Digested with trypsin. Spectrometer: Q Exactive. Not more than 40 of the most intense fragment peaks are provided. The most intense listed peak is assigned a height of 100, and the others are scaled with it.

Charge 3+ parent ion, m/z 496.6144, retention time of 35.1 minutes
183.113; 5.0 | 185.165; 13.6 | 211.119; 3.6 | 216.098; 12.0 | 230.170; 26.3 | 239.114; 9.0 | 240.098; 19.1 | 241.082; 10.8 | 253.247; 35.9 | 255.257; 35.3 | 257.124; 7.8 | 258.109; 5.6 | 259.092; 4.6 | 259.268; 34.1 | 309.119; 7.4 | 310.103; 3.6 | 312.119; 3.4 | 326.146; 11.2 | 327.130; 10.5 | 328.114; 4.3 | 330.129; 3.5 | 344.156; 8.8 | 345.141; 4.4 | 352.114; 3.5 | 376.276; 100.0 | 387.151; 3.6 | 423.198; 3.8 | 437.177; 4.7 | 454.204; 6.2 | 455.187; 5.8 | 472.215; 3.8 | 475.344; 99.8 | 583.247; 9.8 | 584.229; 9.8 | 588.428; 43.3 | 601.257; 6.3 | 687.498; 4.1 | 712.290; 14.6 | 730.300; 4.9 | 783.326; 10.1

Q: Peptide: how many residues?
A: 11 amino acid residues.

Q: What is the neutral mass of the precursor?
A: (m/z − 1.00728) × 3 = 1486.821 Da.

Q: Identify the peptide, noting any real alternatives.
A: QQSQEEAVIVK[TMT6plex]
How sure: 0.99
Other candidates: -

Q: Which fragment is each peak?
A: internal QS at 216.098 | whole tag at 230.170 | b2-18 at 239.114 | b2-17 at 240.098 | internal EE-18 at 241.082 | b2 at 257.124 | internal QE at 258.109 | internal EE at 259.092 | internal EEA-18 at 312.119 | b3-18 at 326.146 | b3-17 at 327.130 | internal EEA at 330.129 | b3 at 344.156 | internal SQE at 345.141 | y1 at 376.276 | internal QEE at 387.151 | b4-18 at 454.204 | b4-17 at 455.187 | b4 at 472.215 | y2 at 475.344 | b5-18 at 583.247 | b5-17 at 584.229 | y3 at 588.428 | b5 at 601.257 | y4 at 687.498 | b6-18 at 712.290 | b6 at 730.300 | b7-18 at 783.326

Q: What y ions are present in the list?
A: y1, y2, y3 and y4.